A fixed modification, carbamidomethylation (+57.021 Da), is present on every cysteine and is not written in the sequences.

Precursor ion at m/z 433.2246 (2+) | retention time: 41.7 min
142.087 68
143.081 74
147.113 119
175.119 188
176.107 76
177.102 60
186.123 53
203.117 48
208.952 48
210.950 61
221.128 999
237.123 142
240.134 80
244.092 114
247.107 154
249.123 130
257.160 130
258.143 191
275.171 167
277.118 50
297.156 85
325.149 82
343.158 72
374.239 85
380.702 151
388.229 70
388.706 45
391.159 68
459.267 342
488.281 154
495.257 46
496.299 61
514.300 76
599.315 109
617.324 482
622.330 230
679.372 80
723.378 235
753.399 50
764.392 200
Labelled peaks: 147.113 is y1 +K, 275.171 is y2 +Q, 374.239 is y3 +V, 488.281 is y4 +N, 617.324 is y5 +E, 764.392 is y6 +F, 249.123 is b2 +TF, 257.160 is y2-18, 258.143 is y2-17, 599.315 is y5-18, 221.128 is a2, 244.092 is internal-EN, 277.118 is internal-FE, 325.149 is internal-ENV-18, 343.158 is internal-ENV, 391.159 is internal-FEN
Suggested sequence: TFENVQK, confident
Modified residues: none; Formula: C38H60N10O13; Mass error: +0.6 ppm; Bonds covered: 6 of 6; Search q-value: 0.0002; Protein match: UDP-N-acetylmuramate--L-alanine ligase (murC, P61676); Position in protein: 191-197; Species: Bdellovibrio bacteriovorus; Observed mass: 864.435 Da; Order not shown by the fragments: none

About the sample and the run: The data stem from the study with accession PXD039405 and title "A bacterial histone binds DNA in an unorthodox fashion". The digest was prepared with trypsin. Frag. method: HCD.